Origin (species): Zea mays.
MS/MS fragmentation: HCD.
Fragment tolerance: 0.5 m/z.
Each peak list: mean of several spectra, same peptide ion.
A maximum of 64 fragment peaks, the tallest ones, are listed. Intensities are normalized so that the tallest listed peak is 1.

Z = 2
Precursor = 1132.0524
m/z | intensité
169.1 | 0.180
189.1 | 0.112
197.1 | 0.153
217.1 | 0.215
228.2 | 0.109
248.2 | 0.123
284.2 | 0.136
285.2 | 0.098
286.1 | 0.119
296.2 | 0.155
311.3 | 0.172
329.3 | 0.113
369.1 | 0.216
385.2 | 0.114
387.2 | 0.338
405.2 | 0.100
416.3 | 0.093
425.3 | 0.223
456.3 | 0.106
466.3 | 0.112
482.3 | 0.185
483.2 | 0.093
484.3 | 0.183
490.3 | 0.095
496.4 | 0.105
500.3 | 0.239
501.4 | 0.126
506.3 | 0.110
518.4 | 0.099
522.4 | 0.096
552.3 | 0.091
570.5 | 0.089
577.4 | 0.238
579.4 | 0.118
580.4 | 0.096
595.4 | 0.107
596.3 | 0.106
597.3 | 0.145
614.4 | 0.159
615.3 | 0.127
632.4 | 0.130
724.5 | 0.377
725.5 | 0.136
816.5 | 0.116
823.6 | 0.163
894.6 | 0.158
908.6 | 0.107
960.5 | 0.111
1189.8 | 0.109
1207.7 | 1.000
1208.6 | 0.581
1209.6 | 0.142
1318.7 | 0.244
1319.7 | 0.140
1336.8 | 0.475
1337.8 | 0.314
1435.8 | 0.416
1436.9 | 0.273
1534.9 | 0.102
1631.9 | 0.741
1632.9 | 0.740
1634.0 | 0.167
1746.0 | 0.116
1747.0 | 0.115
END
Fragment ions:
| m/z | ion |
|---|---|
| 248.2 | y(2) +TK |
| 506.3 | y(4) +EE |
| 577.4 | y(5) +A |
| 724.5 | y(6) +F |
| 823.6 | y(7) +V |
| 894.6 | y(8) +A |
| 1207.7 | y(11) +PSE |
| 1336.8 | y(12) +E |
| 1435.8 | y(13) +V |
| 1534.9 | y(14) +V |
| 1631.9 | y(15) +P |
| 816.5 | y(15) 2+ |
| 1746.0 | y(16) +N |
| 217.1 | b(2) +SE |
| 405.2 | b(4) +ST |
| 518.4 | b(5) +L |
| 632.4 | b(6) +N |
| 1189.8 | y(11)-H2O |
| 1318.7 | y(12)-H2O |
| 286.1 | b(3)-H2O |
| 387.2 | b(4)-H2O |
| 500.3 | b(5)-H2O |
| 614.4 | b(6)-H2O |
| 189.1 | a(2) |
| 490.3 | a(5) |
| 725.5 | y(6) M+1 |
| 1208.6 | y(11) M+1 |
| 1319.7 | y(12)-H2O M+1 |
| 1337.8 | y(12) M+1 |
| 1436.9 | y(13) M+1 |
| 1632.9 | y(15) M+1 |
| 1747.0 | y(16) M+1 |
Best match: SESTLNPVVEPSEAVFAEETK
Posterior probability: 0.99
Alternative assignments: none
PTMs: none | Chemical formula: C98H155N23O38 | Backbone bonds with an ion: 14 of 20 | Order taken from the database: S1-E2, S3-T4, P11-E13, T20-K21